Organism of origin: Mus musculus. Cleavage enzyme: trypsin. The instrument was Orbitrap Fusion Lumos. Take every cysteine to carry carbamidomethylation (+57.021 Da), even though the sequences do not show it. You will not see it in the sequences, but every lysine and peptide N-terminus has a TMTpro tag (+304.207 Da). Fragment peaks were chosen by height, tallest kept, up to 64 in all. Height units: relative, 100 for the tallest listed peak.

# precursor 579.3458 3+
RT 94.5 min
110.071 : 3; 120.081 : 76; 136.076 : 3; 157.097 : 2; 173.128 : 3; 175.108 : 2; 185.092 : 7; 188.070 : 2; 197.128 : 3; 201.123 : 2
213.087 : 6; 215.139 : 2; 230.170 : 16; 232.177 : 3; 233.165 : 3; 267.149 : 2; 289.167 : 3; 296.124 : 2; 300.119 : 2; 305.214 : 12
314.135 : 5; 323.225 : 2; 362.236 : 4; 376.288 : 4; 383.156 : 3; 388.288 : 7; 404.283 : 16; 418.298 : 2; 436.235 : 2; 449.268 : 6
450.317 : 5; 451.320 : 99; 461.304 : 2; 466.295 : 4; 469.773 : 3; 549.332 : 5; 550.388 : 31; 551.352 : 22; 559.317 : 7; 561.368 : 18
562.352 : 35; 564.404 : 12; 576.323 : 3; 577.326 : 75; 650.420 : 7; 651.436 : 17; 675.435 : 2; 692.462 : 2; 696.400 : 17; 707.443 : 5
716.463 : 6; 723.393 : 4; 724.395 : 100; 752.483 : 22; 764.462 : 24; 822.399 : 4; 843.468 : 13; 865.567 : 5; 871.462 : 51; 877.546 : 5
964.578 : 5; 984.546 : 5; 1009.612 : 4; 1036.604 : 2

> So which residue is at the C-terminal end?
Lysine [K].

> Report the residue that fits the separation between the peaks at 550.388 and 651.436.
The residue matching the gap of 101.048 is threonine (T), residue mass 101.048.

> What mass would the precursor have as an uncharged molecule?
The neutral mass is 1735.016 Da, from (m/z − 1.00728) × 3.

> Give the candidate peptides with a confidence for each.
* GSQFFITTVK 0.99

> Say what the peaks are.
m/z 451.320: y1
m/z 550.388: y2
m/z 651.436: y3
m/z 752.483: y4
m/z 865.567: y5
m/z 362.236: b1
m/z 449.268: b2
m/z 577.326: b3
m/z 724.395: b4
m/z 871.462: b5
m/z 984.546: b6
m/z 559.317: b3-H2O
m/z 549.332: a3
m/z 696.400: a4
m/z 843.468: a5
m/z 173.128: internal TV-CO
m/z 197.128: internal IT-H2O
m/z 201.123: internal TV
m/z 215.139: internal IT
m/z 120.081: imm. F
m/z 305.214: tag ion